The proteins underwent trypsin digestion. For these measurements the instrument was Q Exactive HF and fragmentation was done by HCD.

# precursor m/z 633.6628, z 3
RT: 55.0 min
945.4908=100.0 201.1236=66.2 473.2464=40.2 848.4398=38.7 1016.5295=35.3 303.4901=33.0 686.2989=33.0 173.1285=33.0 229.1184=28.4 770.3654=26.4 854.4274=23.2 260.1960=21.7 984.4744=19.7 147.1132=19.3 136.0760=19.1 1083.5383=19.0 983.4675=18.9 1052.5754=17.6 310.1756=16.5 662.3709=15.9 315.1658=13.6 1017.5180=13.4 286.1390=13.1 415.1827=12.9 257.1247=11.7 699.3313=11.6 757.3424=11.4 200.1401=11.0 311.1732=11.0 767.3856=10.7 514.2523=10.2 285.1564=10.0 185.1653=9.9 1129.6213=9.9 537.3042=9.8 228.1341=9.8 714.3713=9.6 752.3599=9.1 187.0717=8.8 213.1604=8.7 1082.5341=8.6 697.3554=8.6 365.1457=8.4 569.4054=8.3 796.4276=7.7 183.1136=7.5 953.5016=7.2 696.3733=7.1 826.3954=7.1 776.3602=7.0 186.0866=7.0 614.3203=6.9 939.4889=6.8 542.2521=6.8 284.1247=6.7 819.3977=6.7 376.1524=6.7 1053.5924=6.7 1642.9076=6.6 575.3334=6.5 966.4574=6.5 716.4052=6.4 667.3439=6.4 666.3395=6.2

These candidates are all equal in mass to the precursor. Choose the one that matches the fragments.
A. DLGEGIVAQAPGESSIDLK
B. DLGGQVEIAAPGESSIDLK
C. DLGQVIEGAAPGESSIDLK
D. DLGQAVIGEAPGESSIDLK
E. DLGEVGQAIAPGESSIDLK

Best fit: E
In terms of matched b and y ions, the counts are 11 for A, 11 for B, 10 for C, 10 for D and 15 for E.

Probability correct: 0.99
Matched peaks:
- 147.11: y1
- 186.09: GQ internal
- 187.07: GE internal
- 201.12: a2
- 229.12: b2
- 257.12: GQA internal
- 260.20: y2
- 284.12: PGE internal
- 285.16: VGQ internal
- 286.14: b3
- 415.18: b4
- 473.25: y9(2+)
- 514.25: b5
- 575.33: y5
- 662.37: y6
- 699.33: b7
- 752.36: b8-18
- 770.37: b8
- 848.44: y8
- 945.49: y9
- 1016.53: y10
- 1129.62: y11
Likely co-fragmented peptide: SLNLTQGVVESTENIYK, 3+, precursor 632.33. Ions: y2 310.18, b3 315.17, y4 537.30, y7 854.43, y8 983.47, y9 1082.53